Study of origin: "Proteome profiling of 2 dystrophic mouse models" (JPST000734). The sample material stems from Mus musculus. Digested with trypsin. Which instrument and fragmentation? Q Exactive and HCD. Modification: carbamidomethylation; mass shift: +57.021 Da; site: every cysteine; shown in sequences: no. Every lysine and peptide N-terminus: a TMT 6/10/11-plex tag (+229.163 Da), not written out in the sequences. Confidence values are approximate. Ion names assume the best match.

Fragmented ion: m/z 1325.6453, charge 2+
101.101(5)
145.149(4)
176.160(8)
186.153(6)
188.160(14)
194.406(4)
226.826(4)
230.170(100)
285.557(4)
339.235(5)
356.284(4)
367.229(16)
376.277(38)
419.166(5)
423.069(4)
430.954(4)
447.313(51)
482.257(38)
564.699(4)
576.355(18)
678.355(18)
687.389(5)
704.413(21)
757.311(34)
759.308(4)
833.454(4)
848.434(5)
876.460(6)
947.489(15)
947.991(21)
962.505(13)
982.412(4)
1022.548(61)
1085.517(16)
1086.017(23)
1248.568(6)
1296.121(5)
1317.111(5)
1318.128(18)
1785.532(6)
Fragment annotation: 376.277 y1 +K, 447.313 y2 +A, 576.355 y3 +E, 704.413 y4 +Q, 833.454 y5 +E, 962.505 y6 +E, 947.489 y13++, 367.229 b1 +H, 482.257 b2 +D, 757.311 b4 +CD, 687.389 y4-NH3, 339.235 a1, 230.170 cleaved tag, 947.991 y13++ 13C
Peptide call: HDCDLLREQYEEEQEAK (0.99)
Chemical formula: C106[13C]8H178N28[15N]2O40S
Precursor error: +0.5 ppm
Share of listed intensity explained: 60%
Cleavages seen: 9 of 16
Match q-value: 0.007
Order taken from the database: C3-D4, L5-E11